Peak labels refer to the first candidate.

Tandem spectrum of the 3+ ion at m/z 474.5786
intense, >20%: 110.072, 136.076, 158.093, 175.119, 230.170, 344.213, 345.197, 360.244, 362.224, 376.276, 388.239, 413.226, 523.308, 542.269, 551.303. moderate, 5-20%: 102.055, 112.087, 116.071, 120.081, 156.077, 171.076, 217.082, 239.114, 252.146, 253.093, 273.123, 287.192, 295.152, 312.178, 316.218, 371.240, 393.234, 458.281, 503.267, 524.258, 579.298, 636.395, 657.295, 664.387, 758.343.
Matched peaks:
102.055,imm. E
110.072,imm. H
112.087,imm. R-NH3
136.076,imm. Y
158.093,y1-NH3
175.119,y1
217.082,internal TD
230.170,intact tag
239.114,internal TH
287.192,b1
295.152,y2-NH3
312.178,y2
360.244,a2
388.239,b2
413.226,y3
523.308,a3
524.258,y4-H2O
542.269,y4
551.303,b3
636.395,a4
657.295,y5
664.387,b4
758.343,y6
Peptide: [+229.1629]-GTYLTDETHR
Certainty: confident
Modifications: a TMT 6/10/11-plex tag on the N-terminus
Molecular formula: C58[13C]4H97N16[15N]O21
Precursor mass error: -0.7 ppm
Share of listed intensity explained: 73%
Bond coverage: 9 of 9
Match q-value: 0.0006
Species: Homo sapiens
Neutral mass: 1420.714 Da
Stretches of unproven order: none

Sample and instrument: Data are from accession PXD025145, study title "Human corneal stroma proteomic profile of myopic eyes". The biological source of the sample is Homo sapiens. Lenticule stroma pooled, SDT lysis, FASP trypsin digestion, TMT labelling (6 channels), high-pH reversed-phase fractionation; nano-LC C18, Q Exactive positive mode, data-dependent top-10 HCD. The sample: run type: fraction series; material: corneal stroma tissue (surgical lenticule); clinical group: myopia; tmt channels: low myopia (3 pools) and high myopia (3 pools); fraction: fraction 2. Protease: trypsin. The fragmentation method was HCD, and the measurements were made on Q Exactive.